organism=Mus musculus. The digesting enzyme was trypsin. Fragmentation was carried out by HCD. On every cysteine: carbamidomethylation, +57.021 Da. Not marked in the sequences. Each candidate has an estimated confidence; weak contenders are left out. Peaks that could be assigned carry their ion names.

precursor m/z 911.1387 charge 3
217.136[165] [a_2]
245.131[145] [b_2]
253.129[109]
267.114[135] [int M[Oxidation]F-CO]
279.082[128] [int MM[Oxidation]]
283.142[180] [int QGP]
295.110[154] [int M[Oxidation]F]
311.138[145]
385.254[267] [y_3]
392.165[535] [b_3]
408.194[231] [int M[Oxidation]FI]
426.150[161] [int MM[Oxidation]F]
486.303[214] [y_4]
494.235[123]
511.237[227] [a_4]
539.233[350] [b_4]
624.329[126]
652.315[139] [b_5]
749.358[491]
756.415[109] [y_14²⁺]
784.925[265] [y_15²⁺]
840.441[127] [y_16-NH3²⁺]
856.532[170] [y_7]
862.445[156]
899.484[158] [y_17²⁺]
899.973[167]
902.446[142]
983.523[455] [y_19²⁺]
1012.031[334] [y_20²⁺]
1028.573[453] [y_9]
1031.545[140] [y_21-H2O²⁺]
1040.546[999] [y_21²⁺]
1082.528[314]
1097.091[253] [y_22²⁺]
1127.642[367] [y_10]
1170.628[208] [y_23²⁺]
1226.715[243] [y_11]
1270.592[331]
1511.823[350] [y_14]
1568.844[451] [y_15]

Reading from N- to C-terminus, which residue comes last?
Arginine (R)

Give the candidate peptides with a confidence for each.
IMM[Oxidation]FIGGPATQGPGMVVGDELKTPIR
Reliability: 95%
Other contenders: none found

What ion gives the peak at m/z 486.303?
The identity of the m/z 486.303 peak is y_4: the last 4 residues (TPIR), charge 1+.

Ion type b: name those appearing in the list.
b2, b3, b4 and b5.